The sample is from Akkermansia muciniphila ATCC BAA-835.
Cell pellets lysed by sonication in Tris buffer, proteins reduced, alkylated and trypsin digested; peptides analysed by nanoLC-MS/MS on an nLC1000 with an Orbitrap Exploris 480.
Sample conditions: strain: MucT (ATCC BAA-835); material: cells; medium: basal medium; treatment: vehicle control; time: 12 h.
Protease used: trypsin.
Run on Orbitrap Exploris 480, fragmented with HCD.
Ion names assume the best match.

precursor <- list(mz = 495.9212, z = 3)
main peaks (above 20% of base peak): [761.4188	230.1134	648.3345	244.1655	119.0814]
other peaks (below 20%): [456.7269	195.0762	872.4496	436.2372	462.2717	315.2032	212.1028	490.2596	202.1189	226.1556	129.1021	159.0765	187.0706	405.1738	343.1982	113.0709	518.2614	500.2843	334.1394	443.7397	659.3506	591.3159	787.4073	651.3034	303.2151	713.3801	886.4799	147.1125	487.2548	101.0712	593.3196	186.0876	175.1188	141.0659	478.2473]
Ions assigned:
| m/z | ion |
|---|---|
| 175.1188 | y1 |
| 303.2151 | y2 |
| 659.3506 | y6 |
| 787.4073 | y7 |
| 886.4799 | y8 |
| 443.7397 | y8^2 |
| 500.2843 | y9^2 |
| 593.3196 | y10^2 |
| 187.0706 | b2 |
| 159.0765 | a2 |
| 101.0712 | Q immonium |
Top candidate: GENWLVQSGPDKR
ID confidence: good
Modified residues: none
Calculated mass: 1484.7372 Da
Precursor error: +3.1 ppm
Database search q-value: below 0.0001
Species: Akkermansia muciniphila
Order not fixed by the main ion series: G1-E2, S8-D11